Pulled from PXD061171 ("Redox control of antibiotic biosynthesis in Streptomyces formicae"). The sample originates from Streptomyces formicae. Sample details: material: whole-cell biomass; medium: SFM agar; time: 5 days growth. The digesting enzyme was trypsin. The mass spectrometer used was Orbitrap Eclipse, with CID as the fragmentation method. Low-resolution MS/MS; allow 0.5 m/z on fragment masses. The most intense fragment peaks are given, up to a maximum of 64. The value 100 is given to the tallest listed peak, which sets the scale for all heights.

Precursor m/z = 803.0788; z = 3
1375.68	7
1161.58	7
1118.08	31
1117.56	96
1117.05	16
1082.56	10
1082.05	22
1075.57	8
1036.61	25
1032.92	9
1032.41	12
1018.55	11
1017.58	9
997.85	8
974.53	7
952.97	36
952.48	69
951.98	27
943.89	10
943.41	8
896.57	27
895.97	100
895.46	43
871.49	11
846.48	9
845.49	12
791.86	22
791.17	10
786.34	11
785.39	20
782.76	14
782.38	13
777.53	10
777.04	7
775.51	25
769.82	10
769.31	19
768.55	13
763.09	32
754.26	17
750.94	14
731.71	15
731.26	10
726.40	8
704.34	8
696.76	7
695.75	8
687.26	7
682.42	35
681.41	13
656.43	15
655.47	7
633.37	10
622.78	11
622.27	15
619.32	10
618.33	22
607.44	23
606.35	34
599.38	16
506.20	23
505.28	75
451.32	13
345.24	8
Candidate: [TMTpro]-TAEPGVDTWEATNLLC[Carbamidomethyl]VAR (prob. 0.90)
Calculated monoisotopic mass: 2406.2174 Da
Mass error: -1.2 ppm
Intensity explained: 38%
Protein: L-aspartate oxidase (KY5_4478, A0A291QDB0)
Taxon: Streptomyces formicae
Ion assignments: {"y3": 345.24, "y4": 505.28, "y4 M+1": 506.20, "b3": 606.35, "y5": 618.33, "y5 M+1": 619.32, "b9-H2O++": 622.27, "b10++": 695.75, "y6 or b11++": 731.26, "b12++": 782.38, "y7": 845.49, "b14++": 895.46, "b15++": 952.48, "b7": 974.53, "y9": 1017.58, "b16++": 1032.41, "b8": 1075.57, "b18++": 1117.56}